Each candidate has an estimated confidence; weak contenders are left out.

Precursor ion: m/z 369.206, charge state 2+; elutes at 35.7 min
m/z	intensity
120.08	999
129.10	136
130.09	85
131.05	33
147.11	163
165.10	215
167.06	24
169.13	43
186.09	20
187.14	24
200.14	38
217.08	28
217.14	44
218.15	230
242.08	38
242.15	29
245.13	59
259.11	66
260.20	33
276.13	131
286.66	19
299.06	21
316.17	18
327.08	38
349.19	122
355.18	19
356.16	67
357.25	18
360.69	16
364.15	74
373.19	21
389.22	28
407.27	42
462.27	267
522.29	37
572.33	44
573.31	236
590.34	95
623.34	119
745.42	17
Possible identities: {"FQLMAK": "confident, 99%"}
PTMs: none; Elemental formula: C34H56N8O8S; Calculated mass: 736.3942 Da; Share of listed intensity explained: 74%; Bond coverage: 5 of 5; From protein: Probable RNA-binding protein 23 (RBM23, Q86U06); Residues: 367-372; Species: Homo sapiens; Precursor neutral mass: 736.397 Da; Residues whose order the peaks leave open: none
Fragment assignments:
120.08	999	F immonium
129.10	136	y1-H2O
130.09	85	y1-NH3
131.05	33	?
147.11	163	y1
165.10	215	?
167.06	24	?
169.13	43	?
186.09	20	?
187.14	24	?
200.14	38	y2-H2O
217.08	28	?
217.14	44	LM-CO internal
218.15	230	y2
242.08	38	?
242.15	29	QL internal
245.13	59	LM internal
259.11	66	b2-NH3
260.20	33	?
276.13	131	b2
286.66	19	?
299.06	21	?
316.17	18	LMA internal
327.08	38	?
349.19	122	y3
355.18	19	?
356.16	67	?
357.25	18	?
360.69	16	precursor-NH3²⁺
364.15	74	?
373.19	21	QLM internal
389.22	28	b3
407.27	42	?
462.27	267	y4
522.29	37	?
572.33	44	?
573.31	236	y5-NH3
590.34	95	y5
623.34	119	?
745.42	17	?

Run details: Sample source (organism): Homo sapiens. Protease used: trypsin. Spectra were acquired by HCD fragmentation.